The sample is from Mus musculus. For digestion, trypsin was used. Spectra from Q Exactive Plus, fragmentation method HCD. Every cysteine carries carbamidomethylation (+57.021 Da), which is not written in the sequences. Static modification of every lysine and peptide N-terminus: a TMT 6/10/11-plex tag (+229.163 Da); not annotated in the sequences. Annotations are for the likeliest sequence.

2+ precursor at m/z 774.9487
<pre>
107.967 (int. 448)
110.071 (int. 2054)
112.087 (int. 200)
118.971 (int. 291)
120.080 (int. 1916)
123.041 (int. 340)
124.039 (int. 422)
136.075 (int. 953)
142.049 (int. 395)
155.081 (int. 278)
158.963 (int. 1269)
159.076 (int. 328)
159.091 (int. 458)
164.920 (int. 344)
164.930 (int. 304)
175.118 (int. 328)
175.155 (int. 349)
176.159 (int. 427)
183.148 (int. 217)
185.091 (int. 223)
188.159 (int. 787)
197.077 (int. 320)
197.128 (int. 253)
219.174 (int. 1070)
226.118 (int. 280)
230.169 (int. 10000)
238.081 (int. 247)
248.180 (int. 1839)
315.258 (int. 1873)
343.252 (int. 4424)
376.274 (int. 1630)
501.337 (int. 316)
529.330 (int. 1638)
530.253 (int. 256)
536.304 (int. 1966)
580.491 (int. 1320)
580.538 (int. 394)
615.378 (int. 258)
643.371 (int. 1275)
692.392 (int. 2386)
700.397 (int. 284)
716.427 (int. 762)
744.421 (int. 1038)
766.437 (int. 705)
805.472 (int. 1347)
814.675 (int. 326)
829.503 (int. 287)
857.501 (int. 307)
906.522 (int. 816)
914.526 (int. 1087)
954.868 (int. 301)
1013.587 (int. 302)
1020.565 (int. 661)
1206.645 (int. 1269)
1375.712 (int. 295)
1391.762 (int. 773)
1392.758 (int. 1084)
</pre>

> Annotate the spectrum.
immonium W at 159.091, intact tag at 230.169, a1 at 315.258, b1 at 343.252, y1 at 376.274, a2 at 501.337, b2 at 529.330, y2 at 536.304, a3 at 615.378, b3 at 643.371, y4 at 692.392, a4 at 716.427, b4 at 744.421, precursor-NH3++ at 766.437, y5 at 805.472, a5 at 829.503, b5 at 857.501, y6 at 906.522, b6 at 914.526, b7 at 1013.587, y7 at 1020.565, y8 at 1206.645

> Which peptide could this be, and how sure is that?
LWNTLGVCK (99%)

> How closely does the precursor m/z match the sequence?
We calculate m/z 774.9523, so the error is -4.6 ppm.

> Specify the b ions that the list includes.
b1, b2, b3, b4, b5, b6 and b7.

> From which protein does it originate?
Small ribosomal subunit protein RACK1 (Rack1, P68040), residues 131 to 139.